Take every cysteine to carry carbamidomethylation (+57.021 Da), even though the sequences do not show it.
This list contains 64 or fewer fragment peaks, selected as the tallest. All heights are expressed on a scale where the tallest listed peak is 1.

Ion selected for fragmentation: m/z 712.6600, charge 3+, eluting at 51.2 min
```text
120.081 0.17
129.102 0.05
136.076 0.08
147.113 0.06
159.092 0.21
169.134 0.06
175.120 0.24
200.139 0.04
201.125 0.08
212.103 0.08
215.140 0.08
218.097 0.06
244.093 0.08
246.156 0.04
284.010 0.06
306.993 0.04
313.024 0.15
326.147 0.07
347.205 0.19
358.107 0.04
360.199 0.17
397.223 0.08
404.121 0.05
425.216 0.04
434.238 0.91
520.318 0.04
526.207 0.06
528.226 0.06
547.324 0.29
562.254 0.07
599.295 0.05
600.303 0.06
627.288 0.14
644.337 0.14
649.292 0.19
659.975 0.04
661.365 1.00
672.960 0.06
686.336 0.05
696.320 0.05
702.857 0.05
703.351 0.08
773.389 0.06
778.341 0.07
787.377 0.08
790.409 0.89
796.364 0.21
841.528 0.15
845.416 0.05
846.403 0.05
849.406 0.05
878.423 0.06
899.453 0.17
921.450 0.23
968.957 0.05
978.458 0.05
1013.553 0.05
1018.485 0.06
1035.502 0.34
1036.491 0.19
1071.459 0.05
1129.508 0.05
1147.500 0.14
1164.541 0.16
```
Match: VPNN(deam)CVSSIENMENISTAR
Probability: 30%
Not ruled out: VPN(deam)NCVSSIENMENISTAR (25%); VPNNCVSSIENMENISTAR via the M+1 peak (25%); VPNNCVSSIEN(deam)MENISTAR (5%)
Species: Homo sapiens
Labelled peaks for the leading candidate: 169.134 [a(2)]; 175.120 [y(1)]; 201.125 [internal SI]; 212.103 [internal PN]; 244.093 [internal EN]; 246.156 [y(2)]; 347.205 [y(3)]; 434.238 [y(4)]; 547.324 [y(5)]; 644.337 [y(6)-NH3]; 661.365 [y(6)]; 773.389 [y(7)-NH3]; 790.409 [y(7)]; 921.450 [y(8)]; 1035.502 [y(9)]; 1147.500 [y(10)-NH3]; 1164.541 [y(10)]

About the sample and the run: organism=Homo sapiens. Proteolysis: trypsin. The data were collected using HCD fragmentation.